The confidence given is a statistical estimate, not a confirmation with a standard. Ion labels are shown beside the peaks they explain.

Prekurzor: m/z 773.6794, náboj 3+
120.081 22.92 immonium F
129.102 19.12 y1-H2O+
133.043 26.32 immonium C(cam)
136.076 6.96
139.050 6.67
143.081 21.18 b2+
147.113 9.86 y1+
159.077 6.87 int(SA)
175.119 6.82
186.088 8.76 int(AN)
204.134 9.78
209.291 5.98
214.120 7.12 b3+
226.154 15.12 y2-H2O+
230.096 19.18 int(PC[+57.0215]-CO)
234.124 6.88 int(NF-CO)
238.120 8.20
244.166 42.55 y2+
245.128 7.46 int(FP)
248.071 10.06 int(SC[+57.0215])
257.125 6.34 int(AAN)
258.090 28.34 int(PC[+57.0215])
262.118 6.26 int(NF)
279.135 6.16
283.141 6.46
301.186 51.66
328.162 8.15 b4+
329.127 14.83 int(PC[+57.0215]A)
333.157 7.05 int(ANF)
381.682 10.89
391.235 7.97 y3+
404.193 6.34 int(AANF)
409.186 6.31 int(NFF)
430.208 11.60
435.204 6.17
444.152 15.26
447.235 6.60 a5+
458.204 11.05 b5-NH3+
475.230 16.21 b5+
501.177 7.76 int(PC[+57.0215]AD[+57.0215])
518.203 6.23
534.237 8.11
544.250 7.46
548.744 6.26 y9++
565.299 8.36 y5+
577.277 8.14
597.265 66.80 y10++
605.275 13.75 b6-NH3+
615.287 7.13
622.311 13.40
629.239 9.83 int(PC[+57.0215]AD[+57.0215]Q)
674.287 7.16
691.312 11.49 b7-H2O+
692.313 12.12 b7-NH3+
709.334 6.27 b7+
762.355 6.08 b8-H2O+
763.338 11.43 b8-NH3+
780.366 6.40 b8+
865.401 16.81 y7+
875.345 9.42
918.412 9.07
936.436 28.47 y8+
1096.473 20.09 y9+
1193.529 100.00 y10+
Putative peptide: AAANFFSASC[+57.0215]VPC[+57.0215]AD[+57.0215]QSSFPK, 70%; else something unlisted, 30%

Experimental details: The sample is from Megalocytivirus sp. Recorded for this sample: strain: FD201807; material: supernatant of virus-infected cells; genome: OQ475017. The digest was prepared with trypsin. The fragmentation method was HCD, and the measurements were made on Q Exactive HF.